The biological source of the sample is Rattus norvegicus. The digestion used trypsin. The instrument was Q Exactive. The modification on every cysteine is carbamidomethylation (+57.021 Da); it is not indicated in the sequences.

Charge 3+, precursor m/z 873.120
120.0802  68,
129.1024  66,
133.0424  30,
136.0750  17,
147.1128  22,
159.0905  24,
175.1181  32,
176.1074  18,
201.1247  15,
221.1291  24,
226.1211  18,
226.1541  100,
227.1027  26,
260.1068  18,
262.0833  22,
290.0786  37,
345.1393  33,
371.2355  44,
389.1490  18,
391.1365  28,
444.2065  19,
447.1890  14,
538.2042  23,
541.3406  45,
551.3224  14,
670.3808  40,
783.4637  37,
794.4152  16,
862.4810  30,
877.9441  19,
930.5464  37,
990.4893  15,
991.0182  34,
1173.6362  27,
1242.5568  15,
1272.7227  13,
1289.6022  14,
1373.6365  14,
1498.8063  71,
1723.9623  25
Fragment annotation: {"y1": 175.1181, "y3": 371.2355, "y5": 541.3406, "y6": 670.3808, "y7": 783.4637, "y8": 930.5464, "y10": 1173.6362, "y11": 1272.7227, "y13": 1498.8063, "y15": 1723.9623, "y15++": 862.4810, "b4": 538.2042, "b3-H2O": 391.1365, "a2": 221.1291, "int PK": 226.1541, "int PE": 227.1027, "int TC": 262.0833, "int CE": 290.0786, "int CEV": 389.1490, "F immonium": 120.0802, "C(cam) immonium": 133.0424, "W immonium": 159.0905}
Sequence: FTCEVSGIPKPEVGWFLEGIPVR (99%)
Elemental formula: C122H185N29O33S
Calculated mass: 2616.3410 Da
Intensity explained: 68%
Backbone bonds with an ion: 11 of 22
Observed mass: 2616.338 Da
Order taken from the database: F1-E4, V5-I8, P9-K10, P11-E12, G14-W15, G19-I20, P21-V22